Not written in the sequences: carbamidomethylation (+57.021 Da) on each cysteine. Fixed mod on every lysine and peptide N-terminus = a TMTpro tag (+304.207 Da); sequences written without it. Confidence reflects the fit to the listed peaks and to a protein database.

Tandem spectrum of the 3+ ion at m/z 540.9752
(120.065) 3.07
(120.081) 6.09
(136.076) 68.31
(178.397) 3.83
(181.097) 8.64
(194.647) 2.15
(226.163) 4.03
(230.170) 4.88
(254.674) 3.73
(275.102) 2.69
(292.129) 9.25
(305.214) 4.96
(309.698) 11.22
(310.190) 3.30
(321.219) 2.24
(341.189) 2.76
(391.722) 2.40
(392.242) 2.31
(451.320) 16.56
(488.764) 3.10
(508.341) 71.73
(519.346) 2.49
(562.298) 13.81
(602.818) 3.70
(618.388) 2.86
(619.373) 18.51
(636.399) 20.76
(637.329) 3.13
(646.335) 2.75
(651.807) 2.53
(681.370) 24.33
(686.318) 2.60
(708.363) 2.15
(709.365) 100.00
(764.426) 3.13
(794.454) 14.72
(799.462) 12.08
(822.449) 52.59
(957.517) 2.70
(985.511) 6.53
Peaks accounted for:
y1 +K 451.32
y1++ 226.16
y2 +G 508.34
y2++ 254.67
y3 +Q 636.40
y4 +Y 799.46
b3 +MS(-h2o)G 562.30
b4 +F 709.37
b5 +I 822.45
b6 +Y 985.51
y3-H2O 618.39
y3-NH3 619.37
y3-NH3++ 310.19
y4-NH3++ 391.72
a4 681.37
a5 794.45
a6 957.52
int. YQ 292.13
Imm-F 120.08
Imm-Y 136.08
tag ion 305.21
What it could be:
* MS(-h2o)GFIYQGK: 80%
Neutral mass: 1619.904 Da

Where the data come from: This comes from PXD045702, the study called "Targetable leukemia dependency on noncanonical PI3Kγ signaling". Source species: Homo sapiens. Urea lysis, reduction/alkylation, LysC/trypsin digestion, TMTpro-18plex labelling, Fe-NTA phosphopeptide enrichment (mini-phos), StageTip desalting; nanoLC on Accucore C18 column, Orbitrap Fusion Lumos with FAIMSpro, high-resolution MS2. Conditions of this sample: extract: phosphopeptide enrichment (Fe-NTA). Protease: trypsin. The mass spectrometer used was Orbitrap Fusion Lumos, with HCD as the fragmentation method.